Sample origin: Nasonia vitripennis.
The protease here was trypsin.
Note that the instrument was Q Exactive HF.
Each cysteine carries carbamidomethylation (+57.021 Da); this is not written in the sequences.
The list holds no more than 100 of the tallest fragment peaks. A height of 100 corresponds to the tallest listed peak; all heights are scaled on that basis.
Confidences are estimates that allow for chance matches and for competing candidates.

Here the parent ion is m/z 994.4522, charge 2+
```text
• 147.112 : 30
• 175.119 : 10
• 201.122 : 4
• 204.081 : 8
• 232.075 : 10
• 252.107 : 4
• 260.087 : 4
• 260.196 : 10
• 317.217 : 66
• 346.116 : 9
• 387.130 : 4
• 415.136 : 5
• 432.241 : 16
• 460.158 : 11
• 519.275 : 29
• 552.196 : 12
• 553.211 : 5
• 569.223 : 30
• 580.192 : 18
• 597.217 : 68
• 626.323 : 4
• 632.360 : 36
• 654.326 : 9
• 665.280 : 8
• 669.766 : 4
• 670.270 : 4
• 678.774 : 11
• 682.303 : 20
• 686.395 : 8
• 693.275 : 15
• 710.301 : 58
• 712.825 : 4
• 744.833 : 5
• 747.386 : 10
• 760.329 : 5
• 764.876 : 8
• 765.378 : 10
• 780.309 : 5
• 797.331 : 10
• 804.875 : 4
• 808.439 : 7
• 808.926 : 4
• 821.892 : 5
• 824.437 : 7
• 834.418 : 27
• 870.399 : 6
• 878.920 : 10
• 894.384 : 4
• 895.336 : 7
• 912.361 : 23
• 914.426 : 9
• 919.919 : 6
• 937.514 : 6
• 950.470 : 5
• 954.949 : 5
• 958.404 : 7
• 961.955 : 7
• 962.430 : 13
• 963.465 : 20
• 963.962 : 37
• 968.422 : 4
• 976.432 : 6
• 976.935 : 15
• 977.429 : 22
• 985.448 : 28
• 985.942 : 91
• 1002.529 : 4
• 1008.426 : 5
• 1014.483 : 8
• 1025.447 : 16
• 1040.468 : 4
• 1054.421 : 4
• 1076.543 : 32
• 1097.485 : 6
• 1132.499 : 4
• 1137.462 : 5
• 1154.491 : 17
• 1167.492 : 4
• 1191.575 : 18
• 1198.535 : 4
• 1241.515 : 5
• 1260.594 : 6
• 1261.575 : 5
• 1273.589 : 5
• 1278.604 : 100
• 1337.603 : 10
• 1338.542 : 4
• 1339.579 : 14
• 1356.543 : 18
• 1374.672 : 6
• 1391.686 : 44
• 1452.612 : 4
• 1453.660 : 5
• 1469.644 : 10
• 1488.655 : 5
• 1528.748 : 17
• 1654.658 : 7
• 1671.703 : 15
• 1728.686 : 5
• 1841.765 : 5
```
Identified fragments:
y1 147.112
y2 260.196
y3 317.217
y4 432.241
y5 519.275
y6 632.360
y7 747.386
y8 834.418
y9 963.465
y10 1076.543
y11 1191.575
y12 1278.604
y13 1391.686
y14 1528.748
y14 2+ 764.876
y15 2+ 821.892
y16 2+ 878.920
y17 2+ 914.426
b2 232.075
b3 346.116
b4 460.158
b5 597.217
b6 710.301
b7 797.331
b8 912.361
b9 1025.447
b10 1154.491
b11 1241.515
b12 1356.543
b12 2+ 678.774
b13 1469.644
b15 1671.703
y12-H2O 1260.594
y12-NH3 1261.575
y13-NH3 1374.672
y16-NH3 2+ 870.399
b5-NH3 580.192
b6-NH3 693.275
b7-NH3 780.309
b8-NH3 895.336
b9-NH3 1008.426
b10-NH3 1137.462
b12-H2O 1338.542
b12-H2O 2+ 669.766
b12-NH3 2+ 670.270
b13-NH3 1452.612
b15-NH3 1654.658
a2 204.081
a5 569.223
a6 682.303
precursor-H2O 2+ 985.448
precursor-NH3 2+ 985.942
internal IS 201.122
internal NH 252.107
internal SDG 260.087
y14 2+ M+1 765.378
Interpretation: CANNHISDLESDLSDGLK
Confidence: 99%
Calculated monoisotopic mass: 1986.8953 Da
Intensity explained: 77%
Bonds covered: 17 of 17
Neutral mass: 1986.890 Da